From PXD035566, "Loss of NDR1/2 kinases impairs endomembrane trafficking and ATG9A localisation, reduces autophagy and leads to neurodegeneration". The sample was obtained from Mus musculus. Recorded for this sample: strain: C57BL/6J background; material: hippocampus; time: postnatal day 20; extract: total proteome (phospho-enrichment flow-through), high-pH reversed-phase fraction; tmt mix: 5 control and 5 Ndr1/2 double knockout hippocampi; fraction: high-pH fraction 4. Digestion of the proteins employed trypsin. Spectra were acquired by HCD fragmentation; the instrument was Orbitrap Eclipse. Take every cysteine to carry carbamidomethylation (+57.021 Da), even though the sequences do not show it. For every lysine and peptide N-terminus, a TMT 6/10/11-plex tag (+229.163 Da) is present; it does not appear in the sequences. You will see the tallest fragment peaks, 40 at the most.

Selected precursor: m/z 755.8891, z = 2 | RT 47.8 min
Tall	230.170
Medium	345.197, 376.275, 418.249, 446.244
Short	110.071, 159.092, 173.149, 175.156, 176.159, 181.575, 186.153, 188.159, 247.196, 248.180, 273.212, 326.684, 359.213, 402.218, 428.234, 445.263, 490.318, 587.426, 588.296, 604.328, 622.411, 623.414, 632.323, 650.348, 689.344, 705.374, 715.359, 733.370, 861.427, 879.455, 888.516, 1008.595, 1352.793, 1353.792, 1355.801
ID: DTWTQCNK [99%]
PTMs: only the fixed ones
Molecular formula: C59[13C]8H105N15[15N]2O20S
Theoretical neutral mass: 1509.7652 Da
Error: -1.0 ppm
Explained intensity: 65%
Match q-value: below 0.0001
From protein: Disintegrin and metalloproteinase domain-containing protein 22 (Adam22, Q9R1V6)
Residues: 586-593
Residues the ladder does not order: none
Identified fragments:
  376.275 y1
  490.318 y2
  650.348 y3
  879.455 y5
  345.197 b1
  446.244 b2
  632.323 b3
  733.370 b4
  861.427 b5
  428.234 b2-H2O
  715.359 b4-H2O
  418.249 a2
  604.328 a3
  705.374 a4
  159.092 imm. W
  230.170 cleaved tag